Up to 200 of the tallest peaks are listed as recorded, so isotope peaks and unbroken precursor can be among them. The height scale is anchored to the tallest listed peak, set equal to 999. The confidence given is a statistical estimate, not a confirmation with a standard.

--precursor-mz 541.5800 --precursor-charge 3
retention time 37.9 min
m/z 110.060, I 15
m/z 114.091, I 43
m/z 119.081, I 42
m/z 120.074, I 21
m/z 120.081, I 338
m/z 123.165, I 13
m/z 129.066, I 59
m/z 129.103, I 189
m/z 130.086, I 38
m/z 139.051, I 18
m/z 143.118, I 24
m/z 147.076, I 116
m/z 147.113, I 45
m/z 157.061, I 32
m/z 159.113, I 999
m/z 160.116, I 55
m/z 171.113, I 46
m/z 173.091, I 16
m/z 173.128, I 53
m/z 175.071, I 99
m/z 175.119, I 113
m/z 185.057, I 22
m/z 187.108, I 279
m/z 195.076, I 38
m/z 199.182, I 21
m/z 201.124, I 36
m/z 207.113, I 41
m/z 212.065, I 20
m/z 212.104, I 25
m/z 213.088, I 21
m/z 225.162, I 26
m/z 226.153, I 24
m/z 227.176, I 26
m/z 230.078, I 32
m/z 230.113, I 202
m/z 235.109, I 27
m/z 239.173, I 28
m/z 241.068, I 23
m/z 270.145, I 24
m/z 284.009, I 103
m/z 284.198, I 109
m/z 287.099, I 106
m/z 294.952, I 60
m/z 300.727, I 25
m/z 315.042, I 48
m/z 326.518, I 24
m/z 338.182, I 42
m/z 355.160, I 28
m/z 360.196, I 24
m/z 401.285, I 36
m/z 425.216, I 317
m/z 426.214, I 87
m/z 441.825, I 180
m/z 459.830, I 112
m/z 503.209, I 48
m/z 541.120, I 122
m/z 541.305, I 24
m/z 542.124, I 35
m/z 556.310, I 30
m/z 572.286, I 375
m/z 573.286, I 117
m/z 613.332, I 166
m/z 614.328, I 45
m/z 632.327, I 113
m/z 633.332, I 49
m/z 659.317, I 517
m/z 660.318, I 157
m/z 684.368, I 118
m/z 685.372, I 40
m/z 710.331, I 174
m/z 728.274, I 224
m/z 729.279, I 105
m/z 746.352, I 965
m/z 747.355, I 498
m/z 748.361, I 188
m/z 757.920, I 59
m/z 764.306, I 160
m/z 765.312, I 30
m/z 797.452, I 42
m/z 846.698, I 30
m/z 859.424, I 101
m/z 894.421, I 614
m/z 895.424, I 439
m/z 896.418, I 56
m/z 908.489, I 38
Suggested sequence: TQTGDSSSISSFSYR 99%
Modifications: none
Theoretical neutral mass: 1621.7220 Da
Precursor mass error: -2.4 ppm
Cleavages seen: 9 of 14
What each peak is: 746.352 (y6), 659.317 (y5), 747.355 (y6 iso1), 572.286 (y4), 120.081 (imm. F), 425.216 (y3), 230.113 (b2), 748.361 (y6 iso2), 764.306 (b8), 660.318 (y5 iso1), 573.286 (y4 iso1), 175.119 (y1), 859.424 (y7), 503.209 (b5), 338.182 (y2), 765.312 (b8 iso1), 212.104 (b2-H2O), 213.088 (b2-NH3)

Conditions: The material is from Homo sapiens. Peptides were produced with trypsin as the protease. Fragmentation technique: HCD.